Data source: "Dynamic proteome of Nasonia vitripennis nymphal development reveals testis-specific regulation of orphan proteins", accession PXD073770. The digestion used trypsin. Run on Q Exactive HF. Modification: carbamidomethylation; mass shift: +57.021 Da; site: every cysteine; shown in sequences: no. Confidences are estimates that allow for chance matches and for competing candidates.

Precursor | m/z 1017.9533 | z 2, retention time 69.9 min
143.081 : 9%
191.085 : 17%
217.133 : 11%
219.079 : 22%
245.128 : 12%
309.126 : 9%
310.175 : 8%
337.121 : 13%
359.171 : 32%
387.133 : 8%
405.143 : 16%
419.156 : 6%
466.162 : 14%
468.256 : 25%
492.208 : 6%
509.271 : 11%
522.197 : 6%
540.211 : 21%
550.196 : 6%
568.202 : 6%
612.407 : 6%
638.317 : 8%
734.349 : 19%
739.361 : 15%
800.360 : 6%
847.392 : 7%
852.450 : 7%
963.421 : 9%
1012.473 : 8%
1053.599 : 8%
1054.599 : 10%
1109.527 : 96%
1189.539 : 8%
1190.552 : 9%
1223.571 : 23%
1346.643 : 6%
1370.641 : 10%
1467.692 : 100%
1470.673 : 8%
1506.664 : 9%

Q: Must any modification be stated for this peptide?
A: None.

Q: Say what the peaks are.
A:
a2: 191.085
int(PF-CO): 217.133
b2: 219.079
int(PF): 245.128
y2: 310.175
int(PFN): 359.171
b4-H2O: 387.133
b4: 405.143
int(EAQY): 492.208
y4: 509.271
a5: 540.211
b5-H2O: 550.196
b5: 568.202
y5: 638.317
y12++: 734.349
y6: 739.361
y7: 852.450
y8: 1012.473
y9: 1109.527
y10: 1223.571
y11: 1370.641
y12: 1467.692

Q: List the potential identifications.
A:
  SMEGYPFNPCLTEAQYK 99%
Likely co-fragmented peptide: KVIISAPSADAPMYVCGVNLDTYDPSHK, 3+, precursor 1016.83. Ions: y4 468.256, b6 612.407, y7 847.392, b11 1053.599, y10 1189.539